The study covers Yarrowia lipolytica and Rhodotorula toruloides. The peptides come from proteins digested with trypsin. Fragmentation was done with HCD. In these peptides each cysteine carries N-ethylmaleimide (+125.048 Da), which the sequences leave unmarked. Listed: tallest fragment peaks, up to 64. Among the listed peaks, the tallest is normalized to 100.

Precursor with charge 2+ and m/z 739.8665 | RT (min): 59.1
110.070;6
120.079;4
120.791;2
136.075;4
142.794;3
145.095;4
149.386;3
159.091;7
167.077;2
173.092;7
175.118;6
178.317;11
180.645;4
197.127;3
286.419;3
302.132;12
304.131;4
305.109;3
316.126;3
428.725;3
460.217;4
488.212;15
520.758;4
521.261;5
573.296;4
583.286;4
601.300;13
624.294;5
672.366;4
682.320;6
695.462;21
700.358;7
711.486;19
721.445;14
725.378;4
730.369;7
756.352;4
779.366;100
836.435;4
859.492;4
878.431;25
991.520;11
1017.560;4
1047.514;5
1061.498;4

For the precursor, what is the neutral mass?
1477.718 Da, which is the difference m/z − 1.00728 multiplied by 2.

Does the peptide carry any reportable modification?
No modification to report.

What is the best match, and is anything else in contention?
TAEWIVPPTAEQH
Certainty: almost certain, 99%

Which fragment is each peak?
m/z 110.07: immonium H
m/z 145.10: a2
m/z 159.09: immonium W
m/z 173.09: b2
m/z 197.13: internal VP
m/z 302.13: b3
m/z 316.13: internal EW
m/z 460.22: a4
m/z 488.21: b4
m/z 583.29: b5-H2O
m/z 601.30: b5
m/z 624.29: internal PPTAEQ
m/z 672.37: a6
m/z 682.32: y6
m/z 700.36: b6
m/z 779.37: y7
m/z 878.43: y8
m/z 991.52: y9

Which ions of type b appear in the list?
b2, b3, b4, b5 and b6.

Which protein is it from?
FGENESH: predicted gene_5.71 protein (FGENESH: predicted gene_5.71, A0A061APW2, Rhodotorula toruloides), residues 52 to 64.